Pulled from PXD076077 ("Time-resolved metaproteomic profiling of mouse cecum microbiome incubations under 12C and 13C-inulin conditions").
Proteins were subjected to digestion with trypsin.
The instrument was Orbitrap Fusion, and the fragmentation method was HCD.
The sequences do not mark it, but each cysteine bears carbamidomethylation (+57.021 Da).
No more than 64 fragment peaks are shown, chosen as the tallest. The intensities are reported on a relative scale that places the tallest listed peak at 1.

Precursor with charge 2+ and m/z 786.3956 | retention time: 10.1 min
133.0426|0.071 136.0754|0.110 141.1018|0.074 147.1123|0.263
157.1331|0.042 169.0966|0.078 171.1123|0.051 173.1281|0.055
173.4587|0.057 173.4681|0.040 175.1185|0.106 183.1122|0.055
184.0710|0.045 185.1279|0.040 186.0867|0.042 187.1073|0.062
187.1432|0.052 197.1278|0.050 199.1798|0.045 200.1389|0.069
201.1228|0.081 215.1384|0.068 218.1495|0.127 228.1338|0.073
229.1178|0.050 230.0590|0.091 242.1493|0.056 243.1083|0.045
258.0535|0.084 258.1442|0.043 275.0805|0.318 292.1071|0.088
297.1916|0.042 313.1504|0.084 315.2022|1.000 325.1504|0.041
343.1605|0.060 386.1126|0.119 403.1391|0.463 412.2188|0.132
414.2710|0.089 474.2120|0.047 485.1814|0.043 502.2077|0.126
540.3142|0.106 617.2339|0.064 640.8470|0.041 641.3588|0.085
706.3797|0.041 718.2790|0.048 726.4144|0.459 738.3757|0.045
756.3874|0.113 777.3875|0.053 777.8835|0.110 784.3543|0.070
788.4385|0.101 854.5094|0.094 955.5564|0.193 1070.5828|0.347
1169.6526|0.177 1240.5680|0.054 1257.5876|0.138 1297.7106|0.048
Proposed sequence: CNQVDTKPSQVPAK
Confidence: 99%
Modified residues: only the fixed ones | Chemical formula: C65H110N20O23S | Error: -0.4 ppm | Explained intensity: 75% | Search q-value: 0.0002 | Neutral mass: 1570.777 Da
Peak labels: 133.0426 a1; 141.1018 internal PA-CO; 147.1123 y1; 169.0966 internal PA; 197.1278 internal VP; 200.1389 y2-H2O; 201.1228 y2-NH3; 218.1495 y2; 228.1338 internal QV; 243.1083 internal NQ; 258.0535 b2-NH3; 275.0805 b2; 297.1916 y3-H2O; 313.1504 internal PSQ; 315.2022 y3; 343.1605 internal QVD; 386.1126 b3-NH3; 403.1391 b3; 412.2188 internal PSQV; 414.2710 y4; 474.2120 a4; 485.1814 b4-NH3; 502.2077 b4; 617.2339 b5; 640.8470 y12-NH3++; 706.3797 y13++; 718.2790 b6; 726.4144 y7; 777.3875 parent-H2O++; 777.8835 parent-NH3++; 854.5094 y8; 955.5564 y9; 1070.5828 y10; 1169.6526 y11; 1240.5680 b11-NH3; 1257.5876 b11; 1297.7106 y12